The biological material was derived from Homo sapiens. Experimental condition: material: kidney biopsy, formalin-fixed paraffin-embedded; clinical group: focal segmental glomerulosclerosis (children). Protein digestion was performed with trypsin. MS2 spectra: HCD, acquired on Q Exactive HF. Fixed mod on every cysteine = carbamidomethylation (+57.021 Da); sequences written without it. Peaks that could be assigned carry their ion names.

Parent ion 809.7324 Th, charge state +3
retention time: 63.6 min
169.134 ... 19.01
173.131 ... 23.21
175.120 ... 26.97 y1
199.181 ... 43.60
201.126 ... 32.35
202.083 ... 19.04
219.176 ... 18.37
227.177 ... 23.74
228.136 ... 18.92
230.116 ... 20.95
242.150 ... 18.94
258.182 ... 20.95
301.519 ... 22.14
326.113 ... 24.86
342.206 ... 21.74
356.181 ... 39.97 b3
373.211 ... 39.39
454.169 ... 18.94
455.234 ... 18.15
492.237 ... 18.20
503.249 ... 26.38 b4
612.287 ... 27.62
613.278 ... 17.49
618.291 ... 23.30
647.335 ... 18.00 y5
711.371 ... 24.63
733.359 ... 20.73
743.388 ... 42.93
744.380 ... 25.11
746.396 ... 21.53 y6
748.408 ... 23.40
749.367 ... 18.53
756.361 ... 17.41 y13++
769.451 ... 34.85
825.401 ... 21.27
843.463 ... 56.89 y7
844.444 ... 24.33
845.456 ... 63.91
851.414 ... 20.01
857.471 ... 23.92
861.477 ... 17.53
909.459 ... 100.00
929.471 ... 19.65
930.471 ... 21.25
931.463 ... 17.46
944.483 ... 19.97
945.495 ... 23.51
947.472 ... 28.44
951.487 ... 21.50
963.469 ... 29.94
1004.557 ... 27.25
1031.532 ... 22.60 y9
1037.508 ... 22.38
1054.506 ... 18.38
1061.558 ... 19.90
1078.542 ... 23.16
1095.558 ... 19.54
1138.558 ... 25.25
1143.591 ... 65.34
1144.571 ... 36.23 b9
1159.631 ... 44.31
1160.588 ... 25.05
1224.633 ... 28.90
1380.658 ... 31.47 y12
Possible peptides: {"[+27.9949]-VDLFYLHMPDHSTPVEETLR": 0.85}
Formula: C109H163N27O34S | Precursor mass error: +7.3 ppm | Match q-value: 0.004